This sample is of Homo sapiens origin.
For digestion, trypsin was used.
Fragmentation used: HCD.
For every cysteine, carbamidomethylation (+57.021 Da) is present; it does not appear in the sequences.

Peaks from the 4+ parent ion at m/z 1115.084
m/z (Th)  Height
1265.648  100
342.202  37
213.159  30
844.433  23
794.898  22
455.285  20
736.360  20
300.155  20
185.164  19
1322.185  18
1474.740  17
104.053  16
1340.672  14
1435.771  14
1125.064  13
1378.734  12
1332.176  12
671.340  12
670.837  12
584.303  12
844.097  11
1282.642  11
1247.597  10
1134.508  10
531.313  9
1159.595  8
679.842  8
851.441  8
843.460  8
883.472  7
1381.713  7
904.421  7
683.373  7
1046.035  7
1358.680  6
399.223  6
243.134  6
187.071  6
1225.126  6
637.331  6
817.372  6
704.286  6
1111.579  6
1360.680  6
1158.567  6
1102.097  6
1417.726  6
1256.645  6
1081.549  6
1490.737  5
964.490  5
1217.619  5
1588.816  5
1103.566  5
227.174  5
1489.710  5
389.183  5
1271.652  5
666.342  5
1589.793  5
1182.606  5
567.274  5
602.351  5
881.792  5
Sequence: VLELPYQGEELSMVILLPDDIEDESTGLKKIEEQLTLEK
Match confidence: 90%
Modifications: none; Share of listed intensity explained: 53%; Source protein: Leukocyte elastase inhibitor (SERPINB1, P30740); Taxon: Homo sapiens
Marked peaks: 104.053: M immonium, 185.164: a2, 187.071: int GE, 213.159: b2, 227.174: int IL, 243.134: int LE, 342.202: b3, 389.183: int PYQ, 455.285: b4, 704.286: int PYQGEE, 843.460: b7, 844.097: y22^3, 844.433: y22^3 13C, 881.792: y23^3, 1102.097: y19^2, 1158.567: b10, 1159.595: y20^2, 1256.645: y22-H2O^2, 1265.648: y22^2, 1271.652: b11, 1322.185: y23^2, 1340.672: b12-H2O, 1358.680: b12, 1378.734: y24^2, 1489.710: b13